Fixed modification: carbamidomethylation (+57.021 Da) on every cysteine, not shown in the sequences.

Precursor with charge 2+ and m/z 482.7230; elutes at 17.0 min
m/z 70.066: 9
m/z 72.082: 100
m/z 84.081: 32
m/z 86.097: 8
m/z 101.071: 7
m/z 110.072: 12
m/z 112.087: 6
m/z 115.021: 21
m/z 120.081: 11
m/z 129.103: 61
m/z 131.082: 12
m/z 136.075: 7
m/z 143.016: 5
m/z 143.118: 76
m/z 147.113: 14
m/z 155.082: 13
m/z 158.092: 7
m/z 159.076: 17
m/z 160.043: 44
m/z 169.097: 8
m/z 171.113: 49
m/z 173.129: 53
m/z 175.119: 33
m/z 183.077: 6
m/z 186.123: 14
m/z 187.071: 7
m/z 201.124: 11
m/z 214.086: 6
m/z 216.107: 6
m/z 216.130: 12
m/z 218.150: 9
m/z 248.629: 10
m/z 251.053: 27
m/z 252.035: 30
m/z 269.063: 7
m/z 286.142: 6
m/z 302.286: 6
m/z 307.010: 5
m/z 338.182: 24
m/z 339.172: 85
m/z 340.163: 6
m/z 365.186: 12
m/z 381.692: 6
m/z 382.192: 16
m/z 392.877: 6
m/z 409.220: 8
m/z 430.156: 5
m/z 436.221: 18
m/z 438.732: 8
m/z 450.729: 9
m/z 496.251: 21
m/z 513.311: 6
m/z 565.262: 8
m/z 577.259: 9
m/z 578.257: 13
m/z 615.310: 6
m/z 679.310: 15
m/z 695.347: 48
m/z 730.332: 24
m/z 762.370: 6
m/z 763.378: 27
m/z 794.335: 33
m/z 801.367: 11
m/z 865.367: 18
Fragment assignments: 72.082 [Imm-V], 84.081 [Imm-K-17], 129.103 [y1-18], 143.118 [a2], 147.113 [y1], 171.113 [b2], 201.124 [y2-17], 218.150 [y2], 286.142 [b3], 340.163 [y6^2], 365.186 [y3], 430.156 [int(ADNE)], 436.221 [y4], 565.262 [y5], 615.310 [y6-64], 679.310 [y6], 794.335 [y7], 865.367 [y8]
ID: VADNEAM(+15.99)AK
Certainty: 99%
Runners-up: none close
Chemical formula: C38H65N11O16S; Calculated mass: 963.4331 Da; Error: -1.8 ppm; Matched intensity: 39%; Backbone bonds with an ion: 8 of 8; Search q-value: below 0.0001; Stretches of unproven order: none

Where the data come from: Peptides were generated by digestion with trypsin. The instrument was Q Exactive HF-X, and the fragmentation method was HCD.